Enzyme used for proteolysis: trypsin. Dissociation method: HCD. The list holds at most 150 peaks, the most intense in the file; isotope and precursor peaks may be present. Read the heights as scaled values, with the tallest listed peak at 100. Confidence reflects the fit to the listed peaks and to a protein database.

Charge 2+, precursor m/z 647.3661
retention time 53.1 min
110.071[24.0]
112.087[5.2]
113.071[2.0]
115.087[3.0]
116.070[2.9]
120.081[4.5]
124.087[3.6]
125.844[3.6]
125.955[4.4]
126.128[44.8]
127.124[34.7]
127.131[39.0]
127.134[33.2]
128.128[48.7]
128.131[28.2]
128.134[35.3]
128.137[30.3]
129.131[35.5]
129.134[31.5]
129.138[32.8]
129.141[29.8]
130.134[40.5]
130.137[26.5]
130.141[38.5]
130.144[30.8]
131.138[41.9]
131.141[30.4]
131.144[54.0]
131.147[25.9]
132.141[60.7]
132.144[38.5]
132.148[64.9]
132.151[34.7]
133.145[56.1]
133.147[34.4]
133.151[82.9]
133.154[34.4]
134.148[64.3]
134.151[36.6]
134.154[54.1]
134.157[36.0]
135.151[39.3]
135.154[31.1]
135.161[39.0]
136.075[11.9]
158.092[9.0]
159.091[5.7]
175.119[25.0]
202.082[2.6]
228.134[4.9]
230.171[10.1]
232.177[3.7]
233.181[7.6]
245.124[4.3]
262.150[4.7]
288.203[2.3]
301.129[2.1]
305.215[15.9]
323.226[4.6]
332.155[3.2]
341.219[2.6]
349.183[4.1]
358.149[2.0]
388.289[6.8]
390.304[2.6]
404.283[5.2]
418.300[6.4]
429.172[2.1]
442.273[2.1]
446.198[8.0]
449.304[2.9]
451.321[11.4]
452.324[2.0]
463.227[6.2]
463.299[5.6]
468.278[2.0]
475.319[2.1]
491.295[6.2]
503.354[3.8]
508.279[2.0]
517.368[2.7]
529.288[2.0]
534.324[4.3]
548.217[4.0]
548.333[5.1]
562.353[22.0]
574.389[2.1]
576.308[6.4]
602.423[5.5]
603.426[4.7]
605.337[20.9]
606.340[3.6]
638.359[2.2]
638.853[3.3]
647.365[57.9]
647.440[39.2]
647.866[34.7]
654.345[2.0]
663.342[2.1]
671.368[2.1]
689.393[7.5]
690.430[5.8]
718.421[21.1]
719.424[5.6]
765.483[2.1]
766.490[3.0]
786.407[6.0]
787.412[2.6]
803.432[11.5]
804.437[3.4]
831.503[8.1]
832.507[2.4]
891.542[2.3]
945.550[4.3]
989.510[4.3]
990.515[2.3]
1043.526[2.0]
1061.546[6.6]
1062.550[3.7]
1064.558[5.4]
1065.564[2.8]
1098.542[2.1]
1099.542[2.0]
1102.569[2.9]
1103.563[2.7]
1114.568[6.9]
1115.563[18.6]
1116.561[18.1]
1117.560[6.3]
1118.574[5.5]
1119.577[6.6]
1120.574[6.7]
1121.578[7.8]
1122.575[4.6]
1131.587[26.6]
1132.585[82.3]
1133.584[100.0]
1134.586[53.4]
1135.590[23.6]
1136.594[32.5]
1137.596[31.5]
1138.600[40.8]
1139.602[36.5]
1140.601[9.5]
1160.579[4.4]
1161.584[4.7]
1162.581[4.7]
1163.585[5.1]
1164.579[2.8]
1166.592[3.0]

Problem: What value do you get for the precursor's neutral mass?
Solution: 1292.718 Da, found by subtracting 1.00728 from the m/z and multiplying the difference by 2.

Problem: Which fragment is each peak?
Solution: {"175.119": "y(1) +R", "262.150": "y(2) +S", "349.183": "y(3) +S", "463.227": "y(4) +N", "576.308": "y(5) +L", "689.393": "y(6) +L", "803.432": "y(7) +N", "491.295": "b(1) +(tmtpro)-W", "605.337": "b(2) +N", "718.421": "b(3) +L", "831.503": "b(4) +L", "945.550": "b(5) +N", "158.092": "y(1)-NH3", "245.124": "y(2)-NH3", "332.155": "y(3)-NH3", "446.198": "y(4)-NH3", "786.407": "y(7)-NH3", "463.299": "a(1)", "690.430": "a(3)", "638.359": "precursor-H2O^2", "638.853": "precursor-NH3^2", "647.365": "precursor^2", "341.219": "int(NLL)", "112.087": "R-NH3 immonium", "159.091": "W immonium", "305.215": "cleaved tag", "126.128": "reporter", "127.124": "reporter", "127.131": "reporter", "127.134": "reporter", "128.128": "reporter", "128.131": "reporter", "128.134": "reporter", "128.137": "reporter", "129.131": "reporter", "129.134": "reporter", "129.138": "reporter", "129.141": "reporter", "130.134": "reporter", "130.137": "reporter", "130.141": "reporter", "130.144": "reporter", "131.138": "reporter", "131.141": "reporter", "131.144": "reporter", "131.147": "reporter", "132.141": "reporter", "132.144": "reporter", "132.148": "reporter", "132.151": "reporter", "133.145": "reporter", "133.147": "reporter", "133.151": "reporter", "133.154": "reporter", "134.148": "reporter", "134.151": "reporter", "134.154": "reporter", "134.157": "reporter", "135.151": "reporter", "135.154": "reporter", "135.161": "reporter", "606.340": "b(2)+i", "647.866": "precursor^2+i", "719.424": "b(3)+i", "787.412": "y(7)-NH3+i", "804.437": "y(7)+i", "832.507": "b(4)+i"}

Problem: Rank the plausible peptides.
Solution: (tmtpro)-WNLLNSSR (prob. 0.99)

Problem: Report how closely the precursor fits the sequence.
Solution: The theoretical m/z is 647.3654, which gives an error of +1.1 ppm.

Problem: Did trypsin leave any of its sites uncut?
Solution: It has none.

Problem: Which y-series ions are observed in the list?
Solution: y1, y2, y3, y4, y5, y6 and y7.